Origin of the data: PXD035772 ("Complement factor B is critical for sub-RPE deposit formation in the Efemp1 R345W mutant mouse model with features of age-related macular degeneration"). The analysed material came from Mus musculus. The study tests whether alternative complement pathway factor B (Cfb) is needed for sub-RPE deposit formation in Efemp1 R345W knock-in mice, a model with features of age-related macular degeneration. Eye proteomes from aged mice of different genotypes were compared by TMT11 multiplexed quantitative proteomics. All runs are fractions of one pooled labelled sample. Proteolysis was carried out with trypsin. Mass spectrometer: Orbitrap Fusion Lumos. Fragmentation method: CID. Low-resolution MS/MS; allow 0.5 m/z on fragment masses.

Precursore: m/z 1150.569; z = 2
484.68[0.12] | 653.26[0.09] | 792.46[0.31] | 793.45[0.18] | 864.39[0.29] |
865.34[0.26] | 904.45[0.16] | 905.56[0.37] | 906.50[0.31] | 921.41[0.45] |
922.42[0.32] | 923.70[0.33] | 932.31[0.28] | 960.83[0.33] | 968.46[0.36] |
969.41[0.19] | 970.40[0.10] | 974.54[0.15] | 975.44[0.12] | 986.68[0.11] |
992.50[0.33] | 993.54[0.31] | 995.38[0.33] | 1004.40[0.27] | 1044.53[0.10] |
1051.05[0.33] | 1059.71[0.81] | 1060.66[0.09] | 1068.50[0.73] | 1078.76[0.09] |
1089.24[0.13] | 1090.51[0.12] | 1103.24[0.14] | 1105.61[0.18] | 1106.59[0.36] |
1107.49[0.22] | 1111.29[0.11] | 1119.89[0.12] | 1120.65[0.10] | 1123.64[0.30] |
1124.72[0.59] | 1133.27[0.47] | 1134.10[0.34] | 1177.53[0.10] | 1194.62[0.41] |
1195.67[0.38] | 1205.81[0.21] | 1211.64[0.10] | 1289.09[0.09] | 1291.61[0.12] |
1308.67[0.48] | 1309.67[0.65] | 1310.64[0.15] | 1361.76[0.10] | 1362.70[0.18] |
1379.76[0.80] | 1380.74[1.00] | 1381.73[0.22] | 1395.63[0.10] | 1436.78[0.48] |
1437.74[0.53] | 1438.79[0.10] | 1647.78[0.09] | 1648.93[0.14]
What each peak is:
653.26,y(6)
864.39,y(8)
921.41,y(9)
992.50,y(10)
1106.59,y(11)
1177.53,y(12)
1395.63,y(14)
792.46,b(6)
905.56,b(7)
1123.64,b(9)
1194.62,b(10)
1379.76,b(12)
1436.78,b(13)
1647.78,b(15)
904.45,y(9)-NH3
974.54,b(8)-H2O
1105.61,b(9)-H2O
1361.76,b(12)-H2O
1362.70,b(12)-NH3
1291.61,b(11)-NH3 or y(13)-NH3
1308.67,y(13) or b(11)
793.45,b(6) isotope
922.42,y(9) isotope
1107.49,y(11) isotope
1195.67,b(10) isotope
1437.74,b(13) isotope
Peptide matches:
1. (+229.16)-HTGPGILSMANAGPNTNGSQF, probability 99%
Mods: a TMT 6/10/11-plex tag on the N-terminus
Calculated monoisotopic mass: 2299.1218 Da
Explained intensity: 42%
Bonds covered: 8 of 20
From protein: Peptidyl-prolyl cis-trans isomerase A (Ppia, P17742)
Position in protein: 92-112
Protein's organism: Mus musculus
Precursor neutral mass: 2299.123 Da
Peptide ends: one end was not made by the enzyme
Stretches of unproven order: H1-I6, S8-M9, P14-N15, T16-F21